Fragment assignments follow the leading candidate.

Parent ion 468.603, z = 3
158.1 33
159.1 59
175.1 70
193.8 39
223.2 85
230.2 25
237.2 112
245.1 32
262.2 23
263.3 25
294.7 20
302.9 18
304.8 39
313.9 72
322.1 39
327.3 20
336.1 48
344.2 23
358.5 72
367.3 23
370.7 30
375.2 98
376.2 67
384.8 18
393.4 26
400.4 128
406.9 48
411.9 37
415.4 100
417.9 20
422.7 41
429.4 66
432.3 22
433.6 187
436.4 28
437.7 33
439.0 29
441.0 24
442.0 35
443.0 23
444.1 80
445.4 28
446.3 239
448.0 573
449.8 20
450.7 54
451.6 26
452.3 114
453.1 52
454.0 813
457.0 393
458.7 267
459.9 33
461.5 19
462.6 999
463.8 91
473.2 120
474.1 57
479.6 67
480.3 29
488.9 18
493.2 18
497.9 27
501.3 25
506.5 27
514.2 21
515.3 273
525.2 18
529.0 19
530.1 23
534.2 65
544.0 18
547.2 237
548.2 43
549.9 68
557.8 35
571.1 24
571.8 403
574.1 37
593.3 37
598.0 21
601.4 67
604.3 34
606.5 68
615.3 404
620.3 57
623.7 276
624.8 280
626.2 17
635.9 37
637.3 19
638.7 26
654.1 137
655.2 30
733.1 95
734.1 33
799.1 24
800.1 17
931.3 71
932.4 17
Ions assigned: 175.1 (y1 +R) | 262.2 (y2 +S) | 375.2 (y3 +L) | 446.3 (y4 +A) | 547.2 (y5 +T) | 733.1 (y6 +W) | 473.2 (b2 +(tmt)-RS) | 237.2 (b2^2+) | 515.3 (b7^2+) | 571.8 (b8^2+ +L) | 615.3 (b9^2+ +S) | 462.6 (precursor-H2O^3+) | 159.1 (W immonium) | 548.2 (y5 isotope) | 734.1 (y6 isotope)
Sequence: (tmt)-RSPTWTALSR (confident)
Modified residues: a TMT 6/10/11-plex tag on the N-terminus
Elemental formula: C59[13C]4H103N18[15N]O17
Theoretical neutral mass: 1402.7884 Da
Intensity explained: 35%
Backbone bonds with an ion: 7 of 9
Protein: Sodium/potassium-transporting ATPase subunit alpha-2 (Atp1a2, Q6PIE5)
Taxon: Mus musculus
Order taken from the database: R1-S2, P3-T4

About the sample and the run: The analysed material came from Mus musculus. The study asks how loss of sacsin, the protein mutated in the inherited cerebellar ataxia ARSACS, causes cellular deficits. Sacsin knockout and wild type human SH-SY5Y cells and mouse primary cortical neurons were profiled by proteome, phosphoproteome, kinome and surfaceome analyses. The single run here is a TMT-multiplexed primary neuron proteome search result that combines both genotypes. Digestion enzyme: trypsin. Fragmentation used: CID. Fragment masses are of low resolution, good to about 0.5 m/z.